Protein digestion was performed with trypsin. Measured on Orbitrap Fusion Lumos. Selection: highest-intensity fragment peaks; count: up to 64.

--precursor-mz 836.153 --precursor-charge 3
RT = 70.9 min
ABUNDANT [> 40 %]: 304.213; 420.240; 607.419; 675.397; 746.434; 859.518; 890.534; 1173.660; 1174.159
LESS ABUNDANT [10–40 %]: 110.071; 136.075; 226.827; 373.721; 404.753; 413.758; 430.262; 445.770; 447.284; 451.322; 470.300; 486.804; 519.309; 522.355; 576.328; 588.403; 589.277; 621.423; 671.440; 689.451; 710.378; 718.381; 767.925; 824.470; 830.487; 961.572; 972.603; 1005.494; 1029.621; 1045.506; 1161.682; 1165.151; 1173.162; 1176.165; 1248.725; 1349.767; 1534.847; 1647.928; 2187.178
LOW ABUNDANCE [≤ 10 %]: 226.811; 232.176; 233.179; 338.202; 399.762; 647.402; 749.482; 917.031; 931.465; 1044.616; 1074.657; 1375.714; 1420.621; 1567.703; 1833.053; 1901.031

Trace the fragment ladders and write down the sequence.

Precursor m/z 836.153, charge 3+, neutral mass 2505.437 Da.

y series (read from the C-terminus; start 19.018, water plus a proton):
y2 607.419: +588.401 = a gap (could be K(+304.21) + R, in either order)
y ion 890.534: +283.115 = a gap (could be P + W, in either order)
y ion 961.572: +71.038 = A
y ion 1074.657: +113.085 = L/I
y ion 1161.682: +87.025 = S
y ion 1248.725: +87.043 = S
y ion 1349.767: +101.042 = T
y ion 1534.847: +185.080 = a gap (could be A + N, or G + Q, in either order)
y ion 1647.928: +113.081 = L/I
Delta (MH+ - last y): 858.52 = an unresolved gap

The b-ion series, read from the N-terminus, with a start of 1.007 (one proton):
b1 420.240: +419.233 = D with the terminal +304.21
b2 519.309: +99.069 = V
b3 576.328: +57.019 = G
b4 675.397: +99.069 = V
b5 746.434: +71.037 = A
b6 859.518: +113.084 = L/I
b7 972.603: +113.085 = L/I
b8 1029.621: +57.018 = G

Given the precursor mass, the b ion at 1029.621 and the y ion at 1349.767 break bonds that are 128.06 apart: Q

These singly charged ions give only part of the sequence: [+304.2071]-DVGVALLGQTSSLA[283.115][588.401]. Read L as L or I.

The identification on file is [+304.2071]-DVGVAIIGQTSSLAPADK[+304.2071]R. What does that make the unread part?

283.115 Da is PAD, whose residues add up to 283.117.
588.401 Da is K[+304.2071]R, whose residues add up to 588.403.
The whole peptide comes to 2505.441 Da, against 2505.437 measured.

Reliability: 99%
Labelled peaks: b5 = 746.434, b6 = 859.518, y2 = 607.419, y2^2 = 304.213, b4 = 675.397, y5 = 890.534, b1 = 420.240, y12 = 1534.847, b7 = 972.603, y6 = 961.572, b3 = 576.328, y9 = 1248.725, y10 = 1349.767, b2 = 519.309, y13 = 1647.928, y12^2 = 767.925, b8 = 1029.621, y8 = 1161.682, y13^2 = 824.470, y5^2 = 445.770, a4 = 647.402, y7 = 1074.657